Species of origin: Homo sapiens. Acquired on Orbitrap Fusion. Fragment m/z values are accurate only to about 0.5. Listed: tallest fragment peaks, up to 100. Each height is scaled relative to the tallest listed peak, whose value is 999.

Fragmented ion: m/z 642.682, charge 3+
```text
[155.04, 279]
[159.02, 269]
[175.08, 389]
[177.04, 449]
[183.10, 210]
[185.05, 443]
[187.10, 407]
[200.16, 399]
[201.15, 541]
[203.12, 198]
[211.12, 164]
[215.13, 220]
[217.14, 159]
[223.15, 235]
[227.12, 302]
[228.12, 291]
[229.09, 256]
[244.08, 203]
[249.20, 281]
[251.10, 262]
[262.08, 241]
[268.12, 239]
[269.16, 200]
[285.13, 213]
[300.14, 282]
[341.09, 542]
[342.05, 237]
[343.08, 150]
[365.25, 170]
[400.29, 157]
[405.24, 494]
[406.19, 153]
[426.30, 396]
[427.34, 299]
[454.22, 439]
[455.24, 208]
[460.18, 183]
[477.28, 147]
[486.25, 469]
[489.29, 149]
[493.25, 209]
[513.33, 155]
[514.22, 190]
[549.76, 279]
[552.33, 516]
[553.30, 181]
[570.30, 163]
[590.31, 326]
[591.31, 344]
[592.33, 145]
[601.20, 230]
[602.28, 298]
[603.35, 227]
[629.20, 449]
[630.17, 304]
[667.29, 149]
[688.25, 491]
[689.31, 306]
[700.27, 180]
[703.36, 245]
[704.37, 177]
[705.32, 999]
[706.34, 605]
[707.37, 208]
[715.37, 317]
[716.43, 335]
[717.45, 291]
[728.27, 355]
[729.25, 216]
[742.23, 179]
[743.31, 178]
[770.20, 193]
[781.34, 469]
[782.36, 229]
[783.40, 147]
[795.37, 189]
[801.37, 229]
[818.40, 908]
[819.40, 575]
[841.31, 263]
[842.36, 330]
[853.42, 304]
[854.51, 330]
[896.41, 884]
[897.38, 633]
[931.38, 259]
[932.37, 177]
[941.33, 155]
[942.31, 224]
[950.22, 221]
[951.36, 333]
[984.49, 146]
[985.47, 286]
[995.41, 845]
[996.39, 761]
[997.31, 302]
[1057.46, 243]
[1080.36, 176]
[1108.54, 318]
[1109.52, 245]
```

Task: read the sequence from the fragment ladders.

For precursor m/z 642.682 and charge 3+: neutral mass 1925.024 Da.

y-ion ladder, read starting at the C-terminus, from H2O plus a proton (19.018):
y? 155.04: +136.02 = a gap, not read here
y? 268.12: +113.08 = L/I
y? 405.24: +137.12 = H
y? 552.33: +147.09 = F
y? 667.29: +114.96 = D
y? 781.34: +114.05 = N
y? 896.41: +115.07 = D
y? 995.41: +99.00 = V
y? 1108.54: +113.13 = L/I
Step from the final y ion to the whole peptide (MH+): 817.49 = a gap, not read here

b ions read from the N-terminal end; the starting point is a proton (1.007):
b? 365.25: +364.24 = a gap, not read here
b? 591.31: +226.06 = tentatively E + P, or L/I + L/I, order unknown
b? 705.32: +114.01 = N
b? 818.40: +113.08 = L/I

Putting the steps together: [364.24][226.06]NLLVDNDFHL[136.02]. This is not a full sequence. Any L could be I.

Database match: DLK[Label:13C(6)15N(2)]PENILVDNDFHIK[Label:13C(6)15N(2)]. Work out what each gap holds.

DLK[Label:13C(6)15N(2)] accounts for the 364.24 gap (calc. 364.220).
PE accounts for the 226.06 gap (calc. 226.095).
K[Label:13C(6)15N(2)] accounts for the 136.02 gap (calc. 136.109).
Whole peptide: calculated 1925.023 Da, measured 1925.024.

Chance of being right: 99%
Labelled peaks: y1+ = 155.04 | b3++ = 183.10 | a2+ = 201.15 | y3++ = 203.12 | b2-H2O+ = 211.12 | y2+ = 268.12 | b3+ = 365.25 | y3+ = 405.24 | y3+ isotope = 406.19 | y4+ = 552.33 | y4+ isotope = 553.30 | b5+ = 591.31 | b5+ isotope = 592.33 | y5+ = 667.29 | b12++ or b6-NH3+ = 688.25 | b6+ = 705.32 | y6+ = 781.34 | y6+ isotope = 782.36 | b7-NH3+ = 801.37 | b7+ = 818.40 | b7+ isotope = 819.40 | y7+ = 896.41 | y7+ isotope = 897.38 | y8+ = 995.41 | y9+ = 1108.54 | y9+ isotope = 1109.52